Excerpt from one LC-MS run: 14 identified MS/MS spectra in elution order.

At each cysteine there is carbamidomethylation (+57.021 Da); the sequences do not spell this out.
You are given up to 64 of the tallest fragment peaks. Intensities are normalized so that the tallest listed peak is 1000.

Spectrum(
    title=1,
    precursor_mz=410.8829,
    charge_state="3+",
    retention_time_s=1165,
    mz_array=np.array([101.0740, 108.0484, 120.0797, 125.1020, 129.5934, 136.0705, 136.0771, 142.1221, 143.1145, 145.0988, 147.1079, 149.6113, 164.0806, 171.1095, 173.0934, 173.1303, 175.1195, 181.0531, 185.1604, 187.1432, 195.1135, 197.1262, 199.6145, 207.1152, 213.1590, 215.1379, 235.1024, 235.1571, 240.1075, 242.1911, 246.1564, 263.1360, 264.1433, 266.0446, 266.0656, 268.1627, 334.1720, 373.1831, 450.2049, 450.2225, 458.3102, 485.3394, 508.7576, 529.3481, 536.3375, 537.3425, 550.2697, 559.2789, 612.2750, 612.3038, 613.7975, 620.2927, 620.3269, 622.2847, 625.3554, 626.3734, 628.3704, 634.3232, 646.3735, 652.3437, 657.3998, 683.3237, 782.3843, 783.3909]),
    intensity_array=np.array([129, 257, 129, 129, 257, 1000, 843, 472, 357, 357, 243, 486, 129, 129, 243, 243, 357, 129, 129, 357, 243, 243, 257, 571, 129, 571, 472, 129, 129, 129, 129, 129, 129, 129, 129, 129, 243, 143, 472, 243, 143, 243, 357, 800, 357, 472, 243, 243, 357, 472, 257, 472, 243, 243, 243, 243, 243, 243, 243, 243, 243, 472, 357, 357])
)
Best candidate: LTAYVAPHACK
P(correct): 99%
Share of listed intensity explained: 28% | Backbone bonds with an ion: 6 of 10 | Measured neutral mass: 1229.627 Da | Stretches of unproven order: A3-Y4, P7-C10
Assignments: 147.1079 is y1; 612.3038 is y5; 683.3237 is y6; 782.3843 is y7; 508.7576 is y9++; 559.2789 is y10++; 373.1831 is y10+++; 215.1379 is b2; 550.2697 is y10-H2O++; 197.1262 is b2-H2O; 268.1627 is b3-H2O; 187.1432 is a2; 334.1720 is internal AYV; 136.0771 is Y immonium; 783.3909 is y7 M+1

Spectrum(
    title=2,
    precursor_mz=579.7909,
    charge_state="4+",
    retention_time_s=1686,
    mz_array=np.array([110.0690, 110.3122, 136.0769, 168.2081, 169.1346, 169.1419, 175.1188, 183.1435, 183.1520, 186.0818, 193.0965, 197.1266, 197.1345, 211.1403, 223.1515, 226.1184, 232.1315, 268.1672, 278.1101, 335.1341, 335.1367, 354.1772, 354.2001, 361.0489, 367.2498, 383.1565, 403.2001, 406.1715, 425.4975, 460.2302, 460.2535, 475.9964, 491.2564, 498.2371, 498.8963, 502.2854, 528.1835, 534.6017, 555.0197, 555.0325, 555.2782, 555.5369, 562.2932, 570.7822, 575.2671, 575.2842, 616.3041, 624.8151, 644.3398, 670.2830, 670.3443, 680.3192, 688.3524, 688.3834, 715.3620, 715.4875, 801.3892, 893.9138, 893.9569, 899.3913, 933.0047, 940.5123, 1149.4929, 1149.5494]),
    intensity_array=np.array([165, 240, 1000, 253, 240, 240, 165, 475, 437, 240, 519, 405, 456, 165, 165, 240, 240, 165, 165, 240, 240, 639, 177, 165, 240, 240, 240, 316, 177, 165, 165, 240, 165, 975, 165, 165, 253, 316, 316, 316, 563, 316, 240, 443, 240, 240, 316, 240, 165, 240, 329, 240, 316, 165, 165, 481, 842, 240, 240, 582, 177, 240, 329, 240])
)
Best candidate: VPLGYNAPQQVHITQGDHEGR
P(correct): 99%
Share of listed intensity explained: 52% | Backbone bonds with an ion: 13 of 20 | Measured neutral mass: 2315.134 Da | Stretches of unproven order: L3-Y5, P8-Q9, H12-I13, T14-Q15, G16-D17, H18-E19
Assignments: 175.1188 is y1; 232.1315 is y2; 498.2371 is y4; 670.2830 is y6; 899.3913 is y8; 1149.5494 is y10; 575.2671 is y10++; 624.8151 is y11++; 801.3892 is y14++; 534.6017 is y14+++; 893.9138 is y16++; 555.0197 is y20++++; 197.1266 is b2; 644.3398 is b6; 715.3620 is b7; 940.5123 is b9; 616.3041 is y11-NH3++; 680.3192 is y12-NH3++; 169.1346 is a2; 575.2842 is prec-H2O++++; 268.1672 is internal PLG; 335.1341 is internal GYN; 354.1772 is internal PQQ; 406.1715 is internal GYNA; 110.0690 is H immonium; 136.0769 is Y immonium; 555.2782 is y20++++ M+1; 555.5369 is y20++++ M+2

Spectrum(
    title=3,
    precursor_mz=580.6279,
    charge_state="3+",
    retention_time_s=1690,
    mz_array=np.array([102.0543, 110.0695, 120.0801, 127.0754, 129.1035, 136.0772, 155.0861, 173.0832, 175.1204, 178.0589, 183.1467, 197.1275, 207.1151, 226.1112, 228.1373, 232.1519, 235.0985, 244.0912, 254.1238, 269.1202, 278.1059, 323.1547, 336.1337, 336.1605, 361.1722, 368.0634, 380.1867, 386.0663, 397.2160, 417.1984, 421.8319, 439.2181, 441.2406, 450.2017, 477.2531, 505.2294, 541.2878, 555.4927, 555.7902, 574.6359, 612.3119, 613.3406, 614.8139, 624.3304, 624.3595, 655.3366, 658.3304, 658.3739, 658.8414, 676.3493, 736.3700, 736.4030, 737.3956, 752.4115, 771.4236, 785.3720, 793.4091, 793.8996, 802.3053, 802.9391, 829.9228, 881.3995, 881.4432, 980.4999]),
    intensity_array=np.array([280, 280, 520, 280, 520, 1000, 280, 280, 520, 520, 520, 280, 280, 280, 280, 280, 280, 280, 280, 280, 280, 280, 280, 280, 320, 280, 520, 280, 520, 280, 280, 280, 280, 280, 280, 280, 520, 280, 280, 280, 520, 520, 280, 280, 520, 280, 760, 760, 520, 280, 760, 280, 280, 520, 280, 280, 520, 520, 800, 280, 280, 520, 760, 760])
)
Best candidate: GPNGVSFTVEQGKTYR
P(correct): 99%
Share of listed intensity explained: 41% | Backbone bonds with an ion: 11 of 15 | Measured neutral mass: 1738.862 Da | Stretches of unproven order: G1-P2, G4-V5, G12-K13, T14-Y15
Assignments: 175.1204 is y1; 439.2181 is y3; 624.3595 is y5; 752.4115 is y6; 881.4432 is y7; 441.2406 is y7++; 980.4999 is y8; 541.2878 is y9++; 614.8139 is y10++; 658.3304 is y11++; 736.3700 is y13++; 793.4091 is y14++; 155.0861 is b2; 269.1202 is b3; 574.6359 is prec-H2O+++; 336.1605 is internal SFT; 102.0543 is E immonium; 120.0801 is F immonium; 136.0772 is Y immonium; 658.8414 is y11++ M+1; 793.8996 is y14++ M+1

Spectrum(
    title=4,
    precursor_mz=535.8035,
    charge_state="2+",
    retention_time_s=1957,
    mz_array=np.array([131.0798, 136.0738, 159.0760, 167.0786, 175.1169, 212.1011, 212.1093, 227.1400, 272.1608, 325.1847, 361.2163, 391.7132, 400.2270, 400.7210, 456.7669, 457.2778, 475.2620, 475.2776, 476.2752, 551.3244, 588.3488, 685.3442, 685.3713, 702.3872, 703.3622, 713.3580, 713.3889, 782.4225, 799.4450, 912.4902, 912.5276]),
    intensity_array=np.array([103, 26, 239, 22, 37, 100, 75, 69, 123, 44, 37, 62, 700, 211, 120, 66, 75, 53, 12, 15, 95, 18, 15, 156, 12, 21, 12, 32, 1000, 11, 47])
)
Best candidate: SALPNLNSVR
P(correct): 99%
Share of listed intensity explained: 83% | Backbone bonds with an ion: 7 of 9 | Measured neutral mass: 1069.592 Da | Stretches of unproven order: S1-A2, S8-V9
Assignments: 175.1169 is y1; 361.2163 is y3; 475.2620 is y4; 588.3488 is y5; 702.3872 is y6; 799.4450 is y7; 400.2270 is y7++; 912.5276 is y8; 456.7669 is y8++; 159.0760 is b2; 272.1608 is b3; 685.3713 is y6-NH3; 782.4225 is y7-NH3; 391.7132 is y7-NH3++; 131.0798 is a2; 212.1011 is internal PN; 325.1847 is internal LPN

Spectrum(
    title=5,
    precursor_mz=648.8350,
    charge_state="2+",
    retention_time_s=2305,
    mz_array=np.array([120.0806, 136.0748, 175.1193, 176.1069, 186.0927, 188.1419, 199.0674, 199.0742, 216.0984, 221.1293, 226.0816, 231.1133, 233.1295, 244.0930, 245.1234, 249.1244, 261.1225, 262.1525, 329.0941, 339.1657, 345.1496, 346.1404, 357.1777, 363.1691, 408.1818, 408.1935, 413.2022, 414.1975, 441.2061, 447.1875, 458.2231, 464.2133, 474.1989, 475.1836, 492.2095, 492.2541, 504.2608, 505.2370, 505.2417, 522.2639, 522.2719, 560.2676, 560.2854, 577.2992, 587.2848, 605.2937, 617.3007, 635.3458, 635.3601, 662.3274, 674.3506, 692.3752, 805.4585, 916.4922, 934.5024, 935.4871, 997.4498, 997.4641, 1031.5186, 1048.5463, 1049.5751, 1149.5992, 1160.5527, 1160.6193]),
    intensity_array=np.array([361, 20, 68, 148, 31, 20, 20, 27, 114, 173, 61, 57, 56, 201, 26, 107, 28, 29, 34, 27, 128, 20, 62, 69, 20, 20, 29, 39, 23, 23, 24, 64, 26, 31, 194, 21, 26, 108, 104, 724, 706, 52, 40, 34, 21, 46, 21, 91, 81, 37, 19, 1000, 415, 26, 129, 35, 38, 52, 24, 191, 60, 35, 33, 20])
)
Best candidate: FTNEIGIPYSR
P(correct): 99%
Share of listed intensity explained: 72% | Backbone bonds with an ion: 9 of 10 | Measured neutral mass: 1295.655 Da | Stretches of unproven order: P8-Y9
Assignments: 175.1193 is y1; 262.1525 is y2; 522.2639 is y4; 635.3458 is y5; 692.3752 is y6; 805.4585 is y7; 934.5024 is y8; 1048.5463 is y9; 1149.5992 is y10; 249.1244 is b2; 363.1691 is b3; 492.2095 is b4; 605.2937 is b5; 245.1234 is y2-NH3; 408.1935 is y3-NH3; 504.2608 is y4-H2O; 505.2417 is y4-NH3; 916.4922 is y8-H2O; 1031.5186 is y9-NH3; 231.1133 is b2-H2O; 346.1404 is b3-NH3; 474.1989 is b4-H2O; 475.1836 is b4-NH3; 587.2848 is b5-H2O; 221.1293 is a2; 464.2133 is a4; 577.2992 is a5; 216.0984 is internal TN; 226.0816 is internal NE-H2O; 233.1295 is internal PY-CO; 244.0930 is internal NE; 261.1225 is internal PY; 339.1657 is internal NEI-H2O; 357.1777 is internal NEI; 414.1975 is internal NEIG; 458.2231 is internal TNEI; 120.0806 is F immonium; 136.0748 is Y immonium

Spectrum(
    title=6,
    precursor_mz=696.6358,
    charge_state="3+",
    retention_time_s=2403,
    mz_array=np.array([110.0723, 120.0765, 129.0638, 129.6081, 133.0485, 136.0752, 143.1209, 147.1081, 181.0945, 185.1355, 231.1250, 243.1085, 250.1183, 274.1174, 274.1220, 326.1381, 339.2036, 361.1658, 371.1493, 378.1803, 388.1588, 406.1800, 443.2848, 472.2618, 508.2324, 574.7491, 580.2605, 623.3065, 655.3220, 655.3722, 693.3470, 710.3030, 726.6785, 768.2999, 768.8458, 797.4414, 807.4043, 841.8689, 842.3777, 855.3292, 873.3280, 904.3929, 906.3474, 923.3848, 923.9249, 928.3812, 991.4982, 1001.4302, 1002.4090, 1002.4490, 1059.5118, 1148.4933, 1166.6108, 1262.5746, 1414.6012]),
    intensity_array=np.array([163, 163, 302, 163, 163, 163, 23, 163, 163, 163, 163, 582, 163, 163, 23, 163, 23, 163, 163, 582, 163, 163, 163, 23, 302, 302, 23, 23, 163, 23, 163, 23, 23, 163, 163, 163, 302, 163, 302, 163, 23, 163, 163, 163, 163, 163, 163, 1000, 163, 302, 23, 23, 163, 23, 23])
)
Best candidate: GANYFLCNFPGHCQSGMK
P(correct): 99%
Share of listed intensity explained: 50% | Backbone bonds with an ion: 9 of 17 | Organism: Vitis vinifera | Measured neutral mass: 2086.886 Da | Stretches of unproven order: G1-A2, F5-C7, G11-H12, C13-M17
Assignments: 147.1081 is y1; 710.3030 is y6; 904.3929 is y8; 1001.4302 is y9; 1148.4933 is y10; 574.7491 is y10++; 1262.5746 is y11; 841.8689 is y14++; 923.3848 is y15++; 129.0638 is b2; 243.1085 is b3; 406.1800 is b4; 388.1588 is b4-H2O; 378.1803 is a4; 110.0723 is H immonium; 136.0752 is Y immonium; 842.3777 is y14++ M+1; 1002.4490 is y9 M+1

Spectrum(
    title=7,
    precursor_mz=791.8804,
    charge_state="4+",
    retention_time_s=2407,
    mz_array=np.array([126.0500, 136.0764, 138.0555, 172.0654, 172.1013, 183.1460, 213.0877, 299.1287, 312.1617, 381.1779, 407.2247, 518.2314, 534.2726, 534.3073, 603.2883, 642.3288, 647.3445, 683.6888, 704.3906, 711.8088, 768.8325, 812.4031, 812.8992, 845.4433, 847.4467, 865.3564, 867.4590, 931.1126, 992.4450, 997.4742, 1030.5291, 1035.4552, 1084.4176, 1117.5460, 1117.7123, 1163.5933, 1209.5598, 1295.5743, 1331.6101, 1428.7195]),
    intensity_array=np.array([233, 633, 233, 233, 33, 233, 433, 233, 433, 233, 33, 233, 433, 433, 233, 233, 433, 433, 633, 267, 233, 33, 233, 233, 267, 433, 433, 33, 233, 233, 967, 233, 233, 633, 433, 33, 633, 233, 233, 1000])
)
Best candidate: DM(+15.99)IGHGTHVASTAAGNSLPDVSYYGLASGTAK
P(correct): 90%
Share of listed intensity explained: 56% | Backbone bonds with an ion: 12 of 31 | Measured neutral mass: 3163.492 Da | Stretches of unproven order: D1-H8, V9-A10, S11-G15, S17-L18, D20-V21, A27-K32
Assignments: 534.2726 is y6; 647.3445 is y7; 704.3906 is y8; 867.4590 is y9; 1030.5291 is y10; 1117.5460 is y11; 1331.6101 is y13; 1428.7195 is y14; 865.3564 is b8; 1035.4552 is b10; 518.2314 is b10++; 711.8088 is b15++; 768.8325 is b16++; 603.2883 is b12-H2O++; 213.0877 is internal PD; 136.0764 is Y immonium

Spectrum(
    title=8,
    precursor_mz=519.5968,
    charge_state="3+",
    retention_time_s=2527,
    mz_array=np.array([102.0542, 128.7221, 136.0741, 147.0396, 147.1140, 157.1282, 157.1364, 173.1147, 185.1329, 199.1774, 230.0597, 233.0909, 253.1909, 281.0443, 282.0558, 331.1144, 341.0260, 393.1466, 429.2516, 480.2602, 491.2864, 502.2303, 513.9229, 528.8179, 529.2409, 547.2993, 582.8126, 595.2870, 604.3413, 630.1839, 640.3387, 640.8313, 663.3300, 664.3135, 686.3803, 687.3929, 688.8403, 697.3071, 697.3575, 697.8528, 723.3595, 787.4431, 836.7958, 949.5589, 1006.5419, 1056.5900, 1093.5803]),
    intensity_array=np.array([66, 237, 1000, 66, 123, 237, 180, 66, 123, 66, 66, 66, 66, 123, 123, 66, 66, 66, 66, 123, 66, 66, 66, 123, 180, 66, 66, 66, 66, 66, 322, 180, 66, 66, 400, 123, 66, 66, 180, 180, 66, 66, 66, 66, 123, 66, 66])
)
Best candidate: YNDASGILKDAFSR
P(correct): 99%
Share of listed intensity explained: 45% | Backbone bonds with an ion: 9 of 13 | Measured neutral mass: 1555.769 Da | Stretches of unproven order: A11-R14
Assignments: 480.2602 is y4; 595.2870 is y5; 723.3595 is y6; 949.5589 is y8; 1006.5419 is y9; 1093.5803 is y10; 547.2993 is y10++; 582.8126 is y11++; 640.3387 is y12++; 697.3575 is y13++; 393.1466 is b3; 688.8403 is y13-NH3++; 513.9229 is prec-NH3+++; 136.0741 is Y immonium; 640.8313 is y12++ M+1; 697.8528 is y13++ M+1

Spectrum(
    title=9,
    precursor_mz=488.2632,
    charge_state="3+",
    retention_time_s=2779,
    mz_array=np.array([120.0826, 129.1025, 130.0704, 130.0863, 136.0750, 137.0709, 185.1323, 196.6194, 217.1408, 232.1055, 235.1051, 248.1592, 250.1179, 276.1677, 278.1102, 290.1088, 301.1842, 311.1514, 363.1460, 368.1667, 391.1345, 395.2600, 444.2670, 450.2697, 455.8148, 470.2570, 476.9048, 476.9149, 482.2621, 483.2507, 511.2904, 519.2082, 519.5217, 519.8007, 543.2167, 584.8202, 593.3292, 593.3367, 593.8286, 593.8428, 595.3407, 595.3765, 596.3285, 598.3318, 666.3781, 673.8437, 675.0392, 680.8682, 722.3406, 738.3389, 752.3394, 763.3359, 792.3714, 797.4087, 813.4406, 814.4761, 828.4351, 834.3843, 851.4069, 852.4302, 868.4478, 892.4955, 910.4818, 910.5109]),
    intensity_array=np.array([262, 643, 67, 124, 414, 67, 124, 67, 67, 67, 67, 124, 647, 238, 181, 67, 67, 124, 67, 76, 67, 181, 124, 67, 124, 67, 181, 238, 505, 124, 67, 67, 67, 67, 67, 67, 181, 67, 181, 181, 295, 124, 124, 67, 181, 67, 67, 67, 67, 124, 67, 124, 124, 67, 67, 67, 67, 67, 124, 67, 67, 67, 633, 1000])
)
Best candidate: NYFKPFALSFTK
P(correct): 99%
Share of listed intensity explained: 53% | Backbone bonds with an ion: 8 of 11 | Measured neutral mass: 1461.768 Da | Stretches of unproven order: N1-Y2, S9-F10, T11-K12
Assignments: 248.1592 is y2; 482.2621 is y4; 595.3407 is y5; 666.3781 is y6; 813.4406 is y7; 910.5109 is y8; 519.8007 is y9++; 593.3367 is y10++; 278.1102 is b2; 797.4087 is b6; 868.4478 is b7; 129.1025 is y1-H2O; 130.0863 is y1-NH3; 892.4955 is y8-H2O; 511.2904 is y9-NH3++; 584.8202 is y10-NH3++; 851.4069 is b7-NH3; 250.1179 is a2; 235.1051 is internal SF; 276.1677 is internal FK; 120.0826 is F immonium; 136.0750 is Y immonium

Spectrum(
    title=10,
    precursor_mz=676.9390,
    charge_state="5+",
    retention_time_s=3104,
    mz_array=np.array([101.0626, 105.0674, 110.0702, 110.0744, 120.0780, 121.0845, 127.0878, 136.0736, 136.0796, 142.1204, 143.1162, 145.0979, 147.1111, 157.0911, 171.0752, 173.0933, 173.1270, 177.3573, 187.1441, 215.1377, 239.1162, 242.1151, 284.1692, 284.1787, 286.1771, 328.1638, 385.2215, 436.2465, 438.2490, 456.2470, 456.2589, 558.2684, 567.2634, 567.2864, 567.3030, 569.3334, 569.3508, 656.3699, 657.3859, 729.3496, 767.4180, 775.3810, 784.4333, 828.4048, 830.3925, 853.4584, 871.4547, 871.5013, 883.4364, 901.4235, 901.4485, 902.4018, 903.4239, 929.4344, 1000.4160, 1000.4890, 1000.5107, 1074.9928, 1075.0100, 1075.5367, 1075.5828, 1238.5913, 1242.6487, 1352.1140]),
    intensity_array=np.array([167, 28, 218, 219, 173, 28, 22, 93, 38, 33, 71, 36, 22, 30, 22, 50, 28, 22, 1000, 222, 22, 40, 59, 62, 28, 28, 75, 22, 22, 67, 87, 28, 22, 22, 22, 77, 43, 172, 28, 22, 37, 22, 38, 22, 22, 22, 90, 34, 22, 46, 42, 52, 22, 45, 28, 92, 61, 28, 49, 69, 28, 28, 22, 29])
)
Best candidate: TIATSAVHYNGVLEYDAHSLYGFSQSIATHK
P(correct): 90%
Share of listed intensity explained: 65% | Backbone bonds with an ion: 14 of 30 | Measured neutral mass: 3379.659 Da | Stretches of unproven order: T1-I2, T4-G11, V12-A17, H18-L20, G22-F23
Assignments: 147.1111 is y1; 284.1692 is y2; 385.2215 is y3; 456.2589 is y4; 569.3334 is y5; 656.3699 is y6; 784.4333 is y7; 871.4547 is y8; 436.2465 is y8++; 1075.5367 is y10; 1238.5913 is y11; 215.1377 is b2; 286.1771 is b3; 558.2684 is b11++; 903.4239 is b17++; 438.2490 is y4-H2O; 767.4180 is y7-NH3; 853.4584 is y8-H2O; 1000.5107 is y9-H2O; 1075.0100 is y19-H2O++; 456.2470 is b5-H2O; 187.1441 is a2; 145.0979 is internal AT-CO; 173.0933 is internal AT; 239.1162 is internal TH; 110.0702 is H immonium; 120.0780 is F immonium; 136.0736 is Y immonium

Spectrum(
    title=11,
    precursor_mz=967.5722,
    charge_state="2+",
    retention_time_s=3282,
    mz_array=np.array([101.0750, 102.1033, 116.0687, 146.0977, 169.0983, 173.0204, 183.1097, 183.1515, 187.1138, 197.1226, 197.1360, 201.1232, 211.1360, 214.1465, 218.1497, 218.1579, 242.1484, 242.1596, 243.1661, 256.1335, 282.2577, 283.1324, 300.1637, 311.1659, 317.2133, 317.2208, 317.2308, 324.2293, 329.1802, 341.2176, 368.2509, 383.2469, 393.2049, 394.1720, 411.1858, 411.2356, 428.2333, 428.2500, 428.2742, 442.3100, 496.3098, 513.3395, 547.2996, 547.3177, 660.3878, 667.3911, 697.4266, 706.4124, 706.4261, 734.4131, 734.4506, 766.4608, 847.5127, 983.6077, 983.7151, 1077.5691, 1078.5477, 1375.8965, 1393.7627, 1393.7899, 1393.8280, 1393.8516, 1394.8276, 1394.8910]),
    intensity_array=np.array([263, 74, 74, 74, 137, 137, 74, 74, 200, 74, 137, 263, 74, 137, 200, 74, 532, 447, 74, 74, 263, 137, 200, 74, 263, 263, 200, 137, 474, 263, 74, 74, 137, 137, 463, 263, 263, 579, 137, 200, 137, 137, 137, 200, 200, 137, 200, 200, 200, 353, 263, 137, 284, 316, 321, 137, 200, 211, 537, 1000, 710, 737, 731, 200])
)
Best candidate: VSIQLPGQQPLLITEVAK
P(correct): 90%
Share of listed intensity explained: 30% | Backbone bonds with an ion: 8 of 17 | Measured neutral mass: 1933.130 Da | Stretches of unproven order: V1-S2, I3-Q4, P6-Q9, P10-L12, T14-E15, A17-K18
Assignments: 218.1497 is y2; 317.2208 is y3; 547.2996 is y5; 660.3878 is y6; 983.6077 is y9; 1393.7899 is y13; 697.4266 is y13++; 187.1138 is b2; 428.2500 is b4; 201.1232 is y2-NH3; 547.3177 is y10-H2O++; 169.0983 is b2-H2O; 411.2356 is b4-NH3; 311.1659 is internal SIQ-H2O; 324.2293 is internal PLL; 329.1802 is internal SIQ

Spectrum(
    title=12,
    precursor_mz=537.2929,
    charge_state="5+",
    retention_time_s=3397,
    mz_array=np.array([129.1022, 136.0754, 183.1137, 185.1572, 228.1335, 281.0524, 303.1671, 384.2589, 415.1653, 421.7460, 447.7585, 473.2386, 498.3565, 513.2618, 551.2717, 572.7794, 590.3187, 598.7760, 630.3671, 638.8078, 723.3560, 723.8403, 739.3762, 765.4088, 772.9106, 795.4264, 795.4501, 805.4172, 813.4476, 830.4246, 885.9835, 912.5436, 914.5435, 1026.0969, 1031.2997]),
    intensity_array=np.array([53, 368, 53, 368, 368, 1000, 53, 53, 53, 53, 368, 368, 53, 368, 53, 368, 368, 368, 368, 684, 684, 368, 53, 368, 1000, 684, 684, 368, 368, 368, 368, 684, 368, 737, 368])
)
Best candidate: KIAAAADATVLIVGIDQSIEAEGRDR
P(correct): 90%
Share of listed intensity explained: 40% | Backbone bonds with an ion: 7 of 25 | Measured neutral mass: 2681.428 Da | Stretches of unproven order: K1-A4, A5-T9, G14-S18, I19-A21, E22-R26
Assignments: 473.2386 is y8++; 723.3560 is y13++; 772.9106 is y14++; 885.9835 is y16++; 384.2589 is b4; 813.4476 is b9; 912.5436 is b10; 1026.0969 is b21++; 795.4264 is b9-H2O; 447.7585 is b10-H2O++

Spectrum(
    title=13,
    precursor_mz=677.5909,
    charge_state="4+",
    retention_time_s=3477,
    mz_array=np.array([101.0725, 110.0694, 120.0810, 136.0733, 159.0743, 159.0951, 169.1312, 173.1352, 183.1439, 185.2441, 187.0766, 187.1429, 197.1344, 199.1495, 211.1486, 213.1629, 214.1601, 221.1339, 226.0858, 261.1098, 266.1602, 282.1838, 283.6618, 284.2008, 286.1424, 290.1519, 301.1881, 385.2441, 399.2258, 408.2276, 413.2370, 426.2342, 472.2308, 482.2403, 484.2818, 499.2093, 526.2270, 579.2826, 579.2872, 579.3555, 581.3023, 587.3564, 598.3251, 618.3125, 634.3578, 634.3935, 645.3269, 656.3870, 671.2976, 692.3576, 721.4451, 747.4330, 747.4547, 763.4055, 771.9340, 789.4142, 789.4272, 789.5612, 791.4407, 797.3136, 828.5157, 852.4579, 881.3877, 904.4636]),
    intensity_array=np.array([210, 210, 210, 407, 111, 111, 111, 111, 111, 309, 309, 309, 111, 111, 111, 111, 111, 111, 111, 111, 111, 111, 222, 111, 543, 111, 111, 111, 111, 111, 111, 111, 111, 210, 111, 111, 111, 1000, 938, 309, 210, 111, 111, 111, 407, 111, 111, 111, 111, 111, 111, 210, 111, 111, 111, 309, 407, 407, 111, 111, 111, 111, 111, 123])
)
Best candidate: DAVLLASQDEHEWPVIDPLPSYGR
P(correct): 90%
Share of listed intensity explained: 36% | Backbone bonds with an ion: 7 of 23 | Organism: Vitis vinifera | Measured neutral mass: 2706.334 Da | Stretches of unproven order: D1-A2, L5-I16, P18-L19, S21-R24
Assignments: 482.2403 is y4; 579.2872 is y5; 290.1519 is y5++; 789.4272 is y7; 904.4636 is y8; 187.0766 is b2; 286.1424 is b3; 399.2258 is b4; 598.3251 is y11-H2O++; 581.3023 is b11-H2O++; 159.0743 is a2; 284.2008 is internal AVL; 385.2441 is internal LLAS; 101.0725 is Q immonium; 110.0694 is H immonium; 136.0733 is Y immonium; 159.0951 is W immonium

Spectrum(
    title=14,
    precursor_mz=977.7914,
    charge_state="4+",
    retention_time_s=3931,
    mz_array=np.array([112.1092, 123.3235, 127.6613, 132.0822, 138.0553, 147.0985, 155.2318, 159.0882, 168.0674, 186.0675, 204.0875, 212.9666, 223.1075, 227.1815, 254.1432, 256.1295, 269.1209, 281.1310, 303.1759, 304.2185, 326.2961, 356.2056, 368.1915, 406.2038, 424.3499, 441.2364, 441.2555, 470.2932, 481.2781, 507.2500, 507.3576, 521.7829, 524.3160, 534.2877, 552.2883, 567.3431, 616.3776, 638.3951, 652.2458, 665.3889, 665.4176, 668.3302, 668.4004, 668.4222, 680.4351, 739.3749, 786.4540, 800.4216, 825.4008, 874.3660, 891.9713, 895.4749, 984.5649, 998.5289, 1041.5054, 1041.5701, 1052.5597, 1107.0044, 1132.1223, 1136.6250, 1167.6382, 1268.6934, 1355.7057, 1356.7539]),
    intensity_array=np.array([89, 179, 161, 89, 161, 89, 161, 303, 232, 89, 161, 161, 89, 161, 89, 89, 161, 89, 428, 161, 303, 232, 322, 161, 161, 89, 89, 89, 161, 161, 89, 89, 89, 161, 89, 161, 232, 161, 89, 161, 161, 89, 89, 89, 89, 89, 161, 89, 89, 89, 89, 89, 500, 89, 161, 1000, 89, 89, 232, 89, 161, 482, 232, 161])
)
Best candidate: GPNSITPDILKPDLIAPGVNILAGWSGAVGPTGLPTDKR
P(correct): 90%
Share of listed intensity explained: 41% | Backbone bonds with an ion: 11 of 38 | Measured neutral mass: 3907.136 Da | Stretches of unproven order: G1-N3, S4-I9, L10-K11, P12-I15, P17-I21, L22-W25, G27-V29, P31-T32, G33-R39
Assignments: 786.4540 is y7; 984.5649 is y9; 1041.5701 is y10; 1268.6934 is y13; 1355.7057 is y14; 891.9713 is y18++; 1132.1223 is y23++; 1167.6382 is y24++; 269.1209 is b3; 895.4749 is b9; 1136.6250 is b11; 356.2056 is y6-H2O++; 552.2883 is b6-H2O; 998.5289 is b20-NH3++; 256.1295 is internal GPT; 368.1915 is internal PGVN; 470.2932 is internal DILK; 481.2781 is internal PGVNI; 567.3431 is internal PDILK

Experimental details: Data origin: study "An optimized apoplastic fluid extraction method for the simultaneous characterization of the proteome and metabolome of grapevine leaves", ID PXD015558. Organism of origin: Vitis vinifera. The study optimises a vacuum-infiltration-centrifugation method to extract apoplastic fluid from grapevine leaves for simultaneous proteome and metabolome profiling. Two cultivars, Trincadeira and Regent, were sampled from clonal plants. Proteins were fractionated by 1D gel and digested in-gel. Experimental condition: material: leaf apoplastic fluid; extract: apoplastic proteins, methanol/ammonium acetate precipitated, in-gel trypsin digest. Protease for the digest: trypsin. Source instrument: TripleTOF 6600.